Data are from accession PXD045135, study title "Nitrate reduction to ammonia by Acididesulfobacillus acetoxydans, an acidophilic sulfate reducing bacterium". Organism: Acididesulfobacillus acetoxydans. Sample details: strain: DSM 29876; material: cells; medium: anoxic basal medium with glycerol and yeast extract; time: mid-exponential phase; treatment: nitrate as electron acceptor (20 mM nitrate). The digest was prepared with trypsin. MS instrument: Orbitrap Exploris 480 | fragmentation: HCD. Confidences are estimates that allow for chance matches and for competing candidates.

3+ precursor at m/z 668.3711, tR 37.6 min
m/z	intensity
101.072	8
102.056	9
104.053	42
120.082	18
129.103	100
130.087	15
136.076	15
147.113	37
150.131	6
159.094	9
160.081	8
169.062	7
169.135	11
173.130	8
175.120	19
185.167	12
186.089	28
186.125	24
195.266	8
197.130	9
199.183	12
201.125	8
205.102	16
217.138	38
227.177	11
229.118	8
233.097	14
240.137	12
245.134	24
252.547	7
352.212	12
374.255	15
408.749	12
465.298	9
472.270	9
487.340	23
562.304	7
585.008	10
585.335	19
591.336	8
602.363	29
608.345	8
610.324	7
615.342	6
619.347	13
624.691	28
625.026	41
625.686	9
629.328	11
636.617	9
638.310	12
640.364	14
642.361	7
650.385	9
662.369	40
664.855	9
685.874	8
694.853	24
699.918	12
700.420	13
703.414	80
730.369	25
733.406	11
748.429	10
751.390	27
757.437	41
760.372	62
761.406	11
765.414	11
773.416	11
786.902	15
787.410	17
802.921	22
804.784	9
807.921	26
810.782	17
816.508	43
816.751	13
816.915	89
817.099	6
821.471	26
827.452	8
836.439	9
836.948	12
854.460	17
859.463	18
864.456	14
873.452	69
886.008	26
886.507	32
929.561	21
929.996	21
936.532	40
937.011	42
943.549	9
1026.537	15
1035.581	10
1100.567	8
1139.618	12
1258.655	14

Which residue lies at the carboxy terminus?
Lysine, i.e. K.

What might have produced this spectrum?
MTEKDVVERLEEIVGKK 99%

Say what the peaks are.
102.056 → immonium E
104.053 → immonium M
129.103 → y1-H2O
130.087 → y1-NH3
147.113 → y1
205.102 → a2
233.097 → b2
624.691 → y16³⁺
625.026 → y16³⁺ isotope
650.385 → y11²⁺
662.369 → p-H2O³⁺
699.918 → y12²⁺
700.420 → y12²⁺ isotope
730.369 → b12²⁺
748.429 → y13-H2O²⁺
757.437 → y13²⁺
786.902 → b13²⁺
787.410 → b13²⁺ isotope
821.471 → y14²⁺
836.439 → b14²⁺
836.948 → b14²⁺ isotope
886.008 → y15²⁺
886.507 → y15²⁺ isotope
936.532 → y16²⁺